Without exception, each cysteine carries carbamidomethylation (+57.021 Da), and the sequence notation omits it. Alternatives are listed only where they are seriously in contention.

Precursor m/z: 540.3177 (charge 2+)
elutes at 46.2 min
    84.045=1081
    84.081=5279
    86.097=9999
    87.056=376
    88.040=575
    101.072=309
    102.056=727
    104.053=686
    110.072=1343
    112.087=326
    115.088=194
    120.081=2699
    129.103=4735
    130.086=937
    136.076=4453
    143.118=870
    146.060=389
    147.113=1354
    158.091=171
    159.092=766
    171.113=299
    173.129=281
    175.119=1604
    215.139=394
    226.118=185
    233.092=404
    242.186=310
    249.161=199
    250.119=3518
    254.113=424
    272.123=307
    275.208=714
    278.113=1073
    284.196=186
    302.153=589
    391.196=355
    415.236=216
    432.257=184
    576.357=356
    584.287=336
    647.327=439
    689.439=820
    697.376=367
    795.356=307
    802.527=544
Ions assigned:
- 147.113: y1 +K
- 275.208: y2 +K
- 576.357: y5 +GMI
- 689.439: y6 +L
- 802.527: y7 +I
- 278.113: b2 +NY
- 391.196: b3 +I
- 129.103: y1-H2O
- 130.086: y1-NH3
- 87.056: a1
- 250.119: a2
- 143.118: internal LG-CO
- 171.113: internal LG
- 242.186: internal IK
- 284.196: internal ILG
- 302.153: internal LGM
- 415.236: internal ILGM
- 84.081: imm. K-NH3
- 86.097: imm. L/I
- 104.053: imm. M
- 136.076: imm. Y
Hits:
1. NYILGMIKK (0.99)
Calculated monoisotopic mass: 1078.6209 Da
Mass error: -0.0 ppm
Matched intensity: 73%
Bond coverage: 5 of 8
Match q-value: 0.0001
Precursor neutral mass: 1078.621 Da
Order taken from the database: N1-Y2, G5-I7

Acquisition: The sample was prepared from Arabidopsis thaliana. The study sought candidate interactors of post-Golgi Rab GTPases in Arabidopsis roots. GFP-tagged RAB-A5c, RAB-A2a and RAB-G3f were pulled down with anti-GFP beads from crosslinked microsomes, with untagged wild-type Col-0 plants as control, about three replicates per line. Interactor lists were ranked by comparing the proteomes. The digest was prepared with trypsin. The peptides were measured on Q Exactive.